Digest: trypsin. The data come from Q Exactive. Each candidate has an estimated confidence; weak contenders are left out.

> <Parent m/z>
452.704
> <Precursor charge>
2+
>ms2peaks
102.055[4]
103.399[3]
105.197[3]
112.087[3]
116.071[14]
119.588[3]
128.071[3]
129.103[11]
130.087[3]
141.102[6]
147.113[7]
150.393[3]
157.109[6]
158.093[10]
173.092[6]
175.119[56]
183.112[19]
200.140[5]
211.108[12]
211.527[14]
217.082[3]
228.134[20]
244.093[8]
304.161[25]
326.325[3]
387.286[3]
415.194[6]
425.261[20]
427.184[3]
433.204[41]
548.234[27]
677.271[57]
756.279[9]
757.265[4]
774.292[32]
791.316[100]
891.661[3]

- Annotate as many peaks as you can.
  175.12	y1 +R
304.16	y2 +E
433.20	y3 +E
548.23	y4 +D
677.27	y5 +E
791.32	y6 +N
228.13	b2 +IN
157.11	y1-H2O
158.09	y1-NH3
415.19	y3-H2O
774.29	y6-NH3
211.11	b2-NH3
200.14	a2
244.09	internal NE
102.06	imm. E
112.09	imm. R-NH3

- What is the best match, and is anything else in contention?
  INEDEER (prob. 0.99)

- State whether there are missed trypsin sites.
  None.

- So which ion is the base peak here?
  m/z 791.316 corresponds to y6, i.e. the last 6 residues (NEDEER), charge 1+.

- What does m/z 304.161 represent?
  m/z 304.161 is identified as y2, representing the last 2 residues (ER), charge 1+.